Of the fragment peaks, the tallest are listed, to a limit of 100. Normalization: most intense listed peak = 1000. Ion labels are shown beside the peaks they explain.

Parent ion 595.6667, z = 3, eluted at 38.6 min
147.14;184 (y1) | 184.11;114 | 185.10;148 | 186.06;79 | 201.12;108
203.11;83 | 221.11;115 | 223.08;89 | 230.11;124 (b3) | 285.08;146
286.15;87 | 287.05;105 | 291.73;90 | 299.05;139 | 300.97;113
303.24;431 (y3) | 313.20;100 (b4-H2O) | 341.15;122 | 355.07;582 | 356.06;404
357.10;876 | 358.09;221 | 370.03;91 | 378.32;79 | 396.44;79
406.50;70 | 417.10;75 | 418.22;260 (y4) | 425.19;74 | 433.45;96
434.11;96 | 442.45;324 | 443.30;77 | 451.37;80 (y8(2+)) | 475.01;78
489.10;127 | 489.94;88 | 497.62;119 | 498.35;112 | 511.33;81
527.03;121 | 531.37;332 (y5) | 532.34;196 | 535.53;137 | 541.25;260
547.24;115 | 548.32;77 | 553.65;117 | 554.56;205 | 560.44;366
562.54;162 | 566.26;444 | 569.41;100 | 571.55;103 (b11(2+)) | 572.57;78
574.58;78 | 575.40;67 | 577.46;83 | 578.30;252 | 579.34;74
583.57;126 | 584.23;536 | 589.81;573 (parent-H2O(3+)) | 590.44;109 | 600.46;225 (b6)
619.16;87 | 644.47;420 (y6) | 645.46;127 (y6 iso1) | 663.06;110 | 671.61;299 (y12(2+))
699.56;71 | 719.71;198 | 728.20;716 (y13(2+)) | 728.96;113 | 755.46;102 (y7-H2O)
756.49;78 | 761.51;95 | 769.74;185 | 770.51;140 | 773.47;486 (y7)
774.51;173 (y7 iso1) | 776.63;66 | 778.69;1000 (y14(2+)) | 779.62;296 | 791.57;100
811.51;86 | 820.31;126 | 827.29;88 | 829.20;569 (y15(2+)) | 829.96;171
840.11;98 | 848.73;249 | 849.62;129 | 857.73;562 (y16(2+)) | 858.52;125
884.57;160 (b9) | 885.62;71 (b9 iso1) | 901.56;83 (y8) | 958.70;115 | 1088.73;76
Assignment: AGTTLRINGQELIDGVK
Chance of being right: 0.99
Close rivals: none
Modifications: none | Theoretical neutral mass: 1783.9792 Da | Error: -0.5 ppm | Protein: Peptidase S1 and S6 chymotrypsin/Hap (Ccel_1938, B8I3E3) | Location: 26-42 | Species: Ruminiclostridium cellulolyticum | Measured neutral mass: 1783.978 Da | Specificity: one end was not made by the enzyme | Order taken from the database: I7-G9, G15-V16

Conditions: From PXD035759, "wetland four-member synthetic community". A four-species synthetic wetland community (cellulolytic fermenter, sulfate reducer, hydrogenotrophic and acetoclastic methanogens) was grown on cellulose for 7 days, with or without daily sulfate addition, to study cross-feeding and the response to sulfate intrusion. Enzyme: trypsin. Instrument used: LTQ Orbitrap Elite. Fragmentation used: HCD. Fragment masses are of low resolution, good to about 0.5 m/z.